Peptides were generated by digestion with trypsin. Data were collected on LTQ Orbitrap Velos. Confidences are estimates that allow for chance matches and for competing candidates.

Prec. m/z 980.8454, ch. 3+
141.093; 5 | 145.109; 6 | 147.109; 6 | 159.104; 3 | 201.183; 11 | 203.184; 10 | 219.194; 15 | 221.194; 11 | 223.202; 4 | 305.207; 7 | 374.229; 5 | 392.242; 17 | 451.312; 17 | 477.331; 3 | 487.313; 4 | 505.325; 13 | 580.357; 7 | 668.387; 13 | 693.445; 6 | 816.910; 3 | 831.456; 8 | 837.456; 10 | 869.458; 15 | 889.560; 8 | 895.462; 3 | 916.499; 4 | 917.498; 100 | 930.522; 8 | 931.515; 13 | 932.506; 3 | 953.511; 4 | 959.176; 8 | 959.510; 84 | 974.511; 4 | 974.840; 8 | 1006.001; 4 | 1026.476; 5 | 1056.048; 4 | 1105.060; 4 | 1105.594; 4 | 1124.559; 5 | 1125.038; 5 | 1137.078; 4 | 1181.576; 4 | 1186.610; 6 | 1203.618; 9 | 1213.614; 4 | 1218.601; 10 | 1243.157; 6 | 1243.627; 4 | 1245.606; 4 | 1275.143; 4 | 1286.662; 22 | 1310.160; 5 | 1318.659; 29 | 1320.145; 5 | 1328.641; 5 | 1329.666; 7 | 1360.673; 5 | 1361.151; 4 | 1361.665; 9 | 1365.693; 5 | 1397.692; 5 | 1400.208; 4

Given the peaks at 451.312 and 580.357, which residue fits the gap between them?
The two peaks differ by 129.045; this matches glutamate (E), residue mass 129.043.

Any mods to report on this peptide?
Yes, this peptide has an iTRAQ 8-plex tag on the N-terminus, oxidation on M15 and an iTRAQ 8-plex tag on K21.

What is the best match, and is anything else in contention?
(+304.21)-SIYYVTGDGRENASM(+15.99)SPVIEK(+304.21) (secure, 99%)

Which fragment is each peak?
* 451.312 = y1
* 580.357 = y2
* 693.445 = y3
* 889.560 = y5
* 869.458 = y13(2+)
* 1006.001 = y16(2+)
* 1137.078 = y18(2+)
* 1218.601 = y19(2+)
* 1275.143 = y20(2+)
* 392.242 = b1
* 505.325 = b2
* 668.387 = b3
* 831.456 = b4
* 930.522 = b5
* 1203.618 = b8
* 1026.476 = b16(2+)
* 1124.559 = b18(2+)
* 1245.606 = b20(2+)
* 837.456 = y13-CH4SO(2+)
* 487.313 = b2-H2O
* 477.331 = a2
* 959.510 = precursor-CH4SO(3+)
* 974.840 = precursor-H2O(3+)